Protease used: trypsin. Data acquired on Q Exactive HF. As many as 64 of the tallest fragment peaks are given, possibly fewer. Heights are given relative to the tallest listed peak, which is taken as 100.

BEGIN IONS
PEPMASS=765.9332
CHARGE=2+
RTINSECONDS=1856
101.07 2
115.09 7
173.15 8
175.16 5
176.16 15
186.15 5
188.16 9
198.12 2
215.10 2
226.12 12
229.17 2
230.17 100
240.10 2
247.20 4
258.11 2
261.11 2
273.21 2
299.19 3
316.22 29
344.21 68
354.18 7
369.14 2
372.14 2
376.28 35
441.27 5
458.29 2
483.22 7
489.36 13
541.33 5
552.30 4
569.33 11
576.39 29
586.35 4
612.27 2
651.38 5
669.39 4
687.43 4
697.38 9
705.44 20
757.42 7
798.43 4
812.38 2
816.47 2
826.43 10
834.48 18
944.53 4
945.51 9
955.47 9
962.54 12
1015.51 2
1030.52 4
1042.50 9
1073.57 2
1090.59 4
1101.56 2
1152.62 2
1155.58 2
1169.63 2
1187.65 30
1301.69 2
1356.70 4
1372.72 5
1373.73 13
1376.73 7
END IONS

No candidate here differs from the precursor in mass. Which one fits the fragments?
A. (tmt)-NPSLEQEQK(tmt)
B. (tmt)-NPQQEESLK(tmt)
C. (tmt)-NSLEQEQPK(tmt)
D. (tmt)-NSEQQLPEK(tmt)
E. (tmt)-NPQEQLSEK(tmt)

Best fit: B
Count of matched b and y ions: 6 for A, 16 for B, 4 for C, 4 for D and 10 for E.

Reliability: confident, 99%
Identified fragments: 376.28: y_1, 489.36: y_2, 576.39: y_3, 705.44: y_4, 834.48: y_5, 962.54: y_6, 1090.59: y_7, 1187.65: y_8, 344.21: b_1, 441.27: b_2, 569.33: b_3, 697.38: b_4, 826.43: b_5, 955.47: b_6, 1042.50: b_7, 1155.58: b_8, 687.43: y_4-H2O, 816.47: y_5-H2O, 944.53: y_6-H2O, 945.51: y_6-NH3, 1073.57: y_7-NH3, 1169.63: y_8-H2O, 552.30: b_3-NH3, 316.22: a_1, 541.33: a_3, 669.39: a_4, 798.43: a_5, 757.42: prec-NH3^2, 198.12: int PQ-CO, 226.12: int PQ, 240.10: int QE-H2O, 258.11: int QE, 354.18: int PQQ, 483.22: int PQQE, 612.27: int PQQEE, 101.07: imm. Q, 230.17: whole tag